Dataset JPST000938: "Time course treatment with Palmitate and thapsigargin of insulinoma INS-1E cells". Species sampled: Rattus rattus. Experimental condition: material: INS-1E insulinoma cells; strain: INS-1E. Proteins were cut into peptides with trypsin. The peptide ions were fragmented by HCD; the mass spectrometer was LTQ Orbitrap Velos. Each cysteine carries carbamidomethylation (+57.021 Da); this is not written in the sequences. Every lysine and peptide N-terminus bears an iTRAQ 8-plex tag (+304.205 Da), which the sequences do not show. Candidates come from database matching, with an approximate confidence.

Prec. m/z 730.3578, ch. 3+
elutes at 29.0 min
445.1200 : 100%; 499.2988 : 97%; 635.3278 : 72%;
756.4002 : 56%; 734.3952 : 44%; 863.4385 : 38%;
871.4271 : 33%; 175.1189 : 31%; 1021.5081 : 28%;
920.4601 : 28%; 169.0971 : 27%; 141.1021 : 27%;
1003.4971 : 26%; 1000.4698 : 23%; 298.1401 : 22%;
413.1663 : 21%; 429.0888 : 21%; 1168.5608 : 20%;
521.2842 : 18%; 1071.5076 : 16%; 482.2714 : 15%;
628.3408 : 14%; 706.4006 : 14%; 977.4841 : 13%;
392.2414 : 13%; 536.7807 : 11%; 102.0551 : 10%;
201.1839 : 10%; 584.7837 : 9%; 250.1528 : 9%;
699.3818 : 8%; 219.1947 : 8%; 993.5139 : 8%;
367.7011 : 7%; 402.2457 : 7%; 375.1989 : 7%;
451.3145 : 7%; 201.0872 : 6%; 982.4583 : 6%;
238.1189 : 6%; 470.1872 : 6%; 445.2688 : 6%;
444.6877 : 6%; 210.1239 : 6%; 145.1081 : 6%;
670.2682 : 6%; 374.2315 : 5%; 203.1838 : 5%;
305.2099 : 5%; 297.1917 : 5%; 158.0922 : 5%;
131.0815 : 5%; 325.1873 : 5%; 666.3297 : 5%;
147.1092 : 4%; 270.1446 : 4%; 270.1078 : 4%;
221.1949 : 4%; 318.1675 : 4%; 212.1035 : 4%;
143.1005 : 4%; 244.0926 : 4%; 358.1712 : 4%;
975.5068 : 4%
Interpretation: SENVEGTPAEDGAEPGGLR
Match confidence: 0.99
Molecular formula: C83[13C]7H145N26[15N]O36 | Matched intensity: 74% | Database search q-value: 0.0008 | Precursor neutral mass: 2188.052 Da | Order not shown by the fragments: G16-L18
Identified fragments:
- 499.2988: y5
- 635.3278: b3
- 756.4002: y8
- 734.3952: b4
- 863.4385: b5
- 871.4271: y9
- 175.1189: y1
- 1021.5081: b7
- 920.4601: b6
- 169.0971: internal PA
- 141.1021: internal PA-CO
- 1003.4971: b7-H2O
- 1000.4698: y10
- 298.1401: internal PAE
- 413.1663: internal PAED
- 1168.5608: y12
- 521.2842: b2
- 1071.5076: y11
- 482.2714: y5-NH3
- 628.3408: y6
- 706.4006: a4
- 392.2414: b1
- 102.0551: E immonium
- 584.7837: y12(2+)
- 250.1528: y5(2+)
- 699.3818: y7
- 993.5139: a7
- 402.2457: y4
- 201.0872: internal AE
- 982.4583: y10-H2O
- 470.1872: internal PAEDG
- 305.2099: whole tag
- 158.0922: y1-NH3
- 325.1873: internal PGGL
- 270.1446: internal TPA
- 212.1035: internal PGG
- 244.0926: internal EN